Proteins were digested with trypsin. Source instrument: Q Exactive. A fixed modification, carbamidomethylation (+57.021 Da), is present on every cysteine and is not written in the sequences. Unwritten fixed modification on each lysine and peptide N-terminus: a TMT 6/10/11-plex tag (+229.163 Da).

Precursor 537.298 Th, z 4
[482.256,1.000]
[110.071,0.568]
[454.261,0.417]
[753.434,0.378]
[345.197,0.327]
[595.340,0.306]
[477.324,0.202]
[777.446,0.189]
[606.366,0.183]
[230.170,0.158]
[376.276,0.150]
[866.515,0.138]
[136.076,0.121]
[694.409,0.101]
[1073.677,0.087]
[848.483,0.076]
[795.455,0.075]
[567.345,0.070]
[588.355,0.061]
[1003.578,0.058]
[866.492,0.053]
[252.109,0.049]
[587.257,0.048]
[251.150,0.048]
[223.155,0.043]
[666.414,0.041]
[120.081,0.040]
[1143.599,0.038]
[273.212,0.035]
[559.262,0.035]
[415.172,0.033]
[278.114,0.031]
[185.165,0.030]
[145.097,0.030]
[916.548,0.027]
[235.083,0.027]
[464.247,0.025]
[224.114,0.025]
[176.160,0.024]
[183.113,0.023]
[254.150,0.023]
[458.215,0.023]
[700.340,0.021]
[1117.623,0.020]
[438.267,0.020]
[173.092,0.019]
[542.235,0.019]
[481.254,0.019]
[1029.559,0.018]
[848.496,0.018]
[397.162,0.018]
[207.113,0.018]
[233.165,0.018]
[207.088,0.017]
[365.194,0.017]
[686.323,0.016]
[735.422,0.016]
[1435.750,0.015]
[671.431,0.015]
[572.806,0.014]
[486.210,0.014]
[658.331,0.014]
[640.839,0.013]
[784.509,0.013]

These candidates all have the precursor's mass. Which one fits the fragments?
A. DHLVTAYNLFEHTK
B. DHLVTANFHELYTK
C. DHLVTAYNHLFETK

Best fit: C

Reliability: confident, 99%
Fragment assignments:
m/z 482.26: b2
m/z 110.07: H immonium
m/z 454.26: a2
m/z 753.43: y4
m/z 345.20: b1
m/z 595.34: b3
m/z 477.32: y2
m/z 777.45: b5-H2O
m/z 606.37: y3
m/z 230.17: tag ion
m/z 376.28: y1
m/z 866.52: y5
m/z 136.08: Y immonium
m/z 694.41: b4
m/z 848.48: b6-H2O
m/z 795.46: b5
m/z 567.35: a3
m/z 588.36: y3-H2O
m/z 1003.58: y6
m/z 866.49: b6
m/z 252.11: internal NH
m/z 251.15: internal HL
m/z 223.16: internal HL-CO
m/z 666.41: a4
m/z 120.08: F immonium
m/z 1143.60: b8
m/z 415.17: internal YNH
m/z 278.11: internal YN
m/z 145.10: internal TA-CO
m/z 464.25: b2-H2O
m/z 224.11: internal NH-CO
m/z 1117.62: y7
m/z 173.09: internal TA
m/z 1029.56: b7
m/z 365.19: internal NHL
m/z 735.42: y4-H2O
m/z 1435.75: y10-NH3
m/z 486.21: internal AYNH
m/z 640.84: b9++